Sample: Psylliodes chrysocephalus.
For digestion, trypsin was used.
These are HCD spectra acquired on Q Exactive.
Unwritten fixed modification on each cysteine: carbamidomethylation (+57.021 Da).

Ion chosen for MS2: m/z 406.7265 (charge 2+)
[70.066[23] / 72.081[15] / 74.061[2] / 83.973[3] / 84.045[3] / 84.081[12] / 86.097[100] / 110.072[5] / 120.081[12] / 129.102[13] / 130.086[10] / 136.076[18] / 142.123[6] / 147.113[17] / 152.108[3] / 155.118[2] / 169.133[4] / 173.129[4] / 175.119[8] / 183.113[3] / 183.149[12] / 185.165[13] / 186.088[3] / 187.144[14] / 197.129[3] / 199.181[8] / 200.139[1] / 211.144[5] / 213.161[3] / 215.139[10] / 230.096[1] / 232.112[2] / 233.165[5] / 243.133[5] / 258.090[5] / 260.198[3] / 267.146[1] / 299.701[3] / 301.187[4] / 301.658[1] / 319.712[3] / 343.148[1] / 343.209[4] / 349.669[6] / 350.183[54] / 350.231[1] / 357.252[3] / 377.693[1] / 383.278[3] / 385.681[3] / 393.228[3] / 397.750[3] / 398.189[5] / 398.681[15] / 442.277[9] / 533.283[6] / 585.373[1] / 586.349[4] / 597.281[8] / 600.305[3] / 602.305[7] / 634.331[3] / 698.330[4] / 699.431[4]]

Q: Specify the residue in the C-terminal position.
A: The residue is arginine (R).

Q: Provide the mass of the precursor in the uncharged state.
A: Evaluating 2 × (m/z − 1.00728) gives 811.438 Da.

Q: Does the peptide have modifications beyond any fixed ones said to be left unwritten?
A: The answer is no.

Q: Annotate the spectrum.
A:
| m/z | ion |
|---|---|
| 175.119 | y1 |
| 343.209 | y3 |
| 442.277 | y4 |
| 602.305 | y5 |
| 301.658 | y5(2+) |
| 350.183 | y6(2+) |
| 211.144 | b2 |
| 183.149 | a2 |
| 230.096 | int. PC-CO |
| 258.090 | int. PC |
| 70.066 | imm(P) |
| 72.081 | imm(V) |
| 86.097 | imm(L/I) |

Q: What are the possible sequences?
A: LPCVAPR - 95%

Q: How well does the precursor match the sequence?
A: Calculated m/z 406.7260 implies an error of +1.2 ppm.

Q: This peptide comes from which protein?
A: Uncharacterized protein (PSYICH_LOCUS14967, A0A9P0D756), residues 129 to 135.